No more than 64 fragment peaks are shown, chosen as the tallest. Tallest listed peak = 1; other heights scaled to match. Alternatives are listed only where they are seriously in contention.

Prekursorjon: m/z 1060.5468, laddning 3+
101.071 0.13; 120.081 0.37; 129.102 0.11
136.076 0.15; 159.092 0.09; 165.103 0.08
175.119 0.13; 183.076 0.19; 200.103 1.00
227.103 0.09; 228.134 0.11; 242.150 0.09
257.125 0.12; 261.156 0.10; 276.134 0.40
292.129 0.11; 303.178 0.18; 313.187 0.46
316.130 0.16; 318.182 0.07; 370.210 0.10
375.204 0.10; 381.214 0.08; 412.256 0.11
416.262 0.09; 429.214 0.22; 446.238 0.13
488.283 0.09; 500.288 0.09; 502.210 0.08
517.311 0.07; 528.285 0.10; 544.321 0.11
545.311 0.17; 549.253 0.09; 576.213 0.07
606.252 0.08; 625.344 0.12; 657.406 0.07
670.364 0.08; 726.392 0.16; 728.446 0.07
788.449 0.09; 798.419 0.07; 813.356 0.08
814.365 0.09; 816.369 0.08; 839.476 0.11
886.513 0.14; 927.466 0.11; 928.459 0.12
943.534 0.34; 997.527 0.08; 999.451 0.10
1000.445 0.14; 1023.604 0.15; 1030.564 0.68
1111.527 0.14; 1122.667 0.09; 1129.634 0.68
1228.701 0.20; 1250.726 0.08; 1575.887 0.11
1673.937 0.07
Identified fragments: y2 at 261.156, y4 at 488.283, y5 at 625.344, y6 at 726.392, y7 at 839.476, y9 at 1023.604, y10 at 1122.667, y11 at 1250.726, y14 at 1575.887, y14^2+ at 788.449, b2 at 200.103, b3 at 313.187, b4 at 412.256, y1-18 at 129.102, b2-17 at 183.076, int. AVG at 228.134, imm Q at 101.071, imm Y at 136.076
Candidate: AQIVADYQQAVGDTGSPEVQVALLTHNINK (0.90)
Monoisotopic mass: 3178.6259 Da; Mass error: -2.3 ppm; Matched intensity: 33%; Bonds covered: 12 of 29; Order not fixed by the main ion series: A1-Q2, A5-S16, P17-V19, A22-L23, N27-I28, N29-K30

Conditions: Proteins were digested with trypsin. Precursors were fragmented using HCD; instrument: Q Exactive HF.